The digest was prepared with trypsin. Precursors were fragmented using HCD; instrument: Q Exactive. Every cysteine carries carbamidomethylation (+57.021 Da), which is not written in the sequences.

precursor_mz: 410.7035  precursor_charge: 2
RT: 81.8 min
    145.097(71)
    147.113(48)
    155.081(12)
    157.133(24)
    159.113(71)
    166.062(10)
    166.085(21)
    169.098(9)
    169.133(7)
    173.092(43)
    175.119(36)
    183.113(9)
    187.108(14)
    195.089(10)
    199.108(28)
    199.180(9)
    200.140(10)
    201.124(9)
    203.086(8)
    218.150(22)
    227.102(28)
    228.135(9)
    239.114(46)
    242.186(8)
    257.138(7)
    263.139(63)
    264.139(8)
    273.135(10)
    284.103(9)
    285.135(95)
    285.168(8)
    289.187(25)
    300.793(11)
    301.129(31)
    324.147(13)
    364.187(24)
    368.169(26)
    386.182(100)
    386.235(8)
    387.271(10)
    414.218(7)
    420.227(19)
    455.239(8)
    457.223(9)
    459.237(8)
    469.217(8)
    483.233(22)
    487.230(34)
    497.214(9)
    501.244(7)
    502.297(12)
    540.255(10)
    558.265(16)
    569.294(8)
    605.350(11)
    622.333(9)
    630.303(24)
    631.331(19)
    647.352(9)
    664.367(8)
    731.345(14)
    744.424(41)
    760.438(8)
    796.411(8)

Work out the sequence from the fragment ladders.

Since the precursor at m/z 410.7035 has charge 2+, its neutral mass is 819.392 Da.

y series (read from the C-terminus; start 19.018, water plus a proton):
y1 166.085: +147.067 = F
y2 263.139: +97.054 = P
y3 364.187: +101.048 = T
y4 501.244: +137.057 = H
MH+ exceeds the last y ion by 319.16, corresponding to a gap that could be R + Y

The b ladder begins at 1.007 (a proton) and is read from the N-terminus:
b2 173.092: +172.085 = a gap that could be A + T
b4 457.223: +284.131 = a gap that could be F + H
b5 558.265: +101.042 = T
MH+ - H2O - last b ion: 244.12 = a gap that could be F + P, or L/I + M

b 173.092 plus y 501.244 differs from the neutral mass plus two protons by 147.07 = F

From these steps alone: <gap 172.085>FHTPF.

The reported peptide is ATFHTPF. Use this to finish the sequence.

172.085 = AT (calculated 172.085)
The peptide's calculated mass is 819.392 Da.

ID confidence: firm, 98%
Peak labels: a_2 at 145.097, b_2-H2O at 155.081, y_1 at 166.085, b_2 at 173.092, y_2 at 263.139, y_3 at 364.187, int(TFH-H2O) at 368.169, int(TFH) at 386.182, b_4 at 457.223, y_4-H2O at 483.233, int(TFHT) at 487.230, y_4 at 501.244, b_5-H2O at 540.255, b_5 at 558.265, y_5-H2O at 630.303, y_6-H2O at 731.345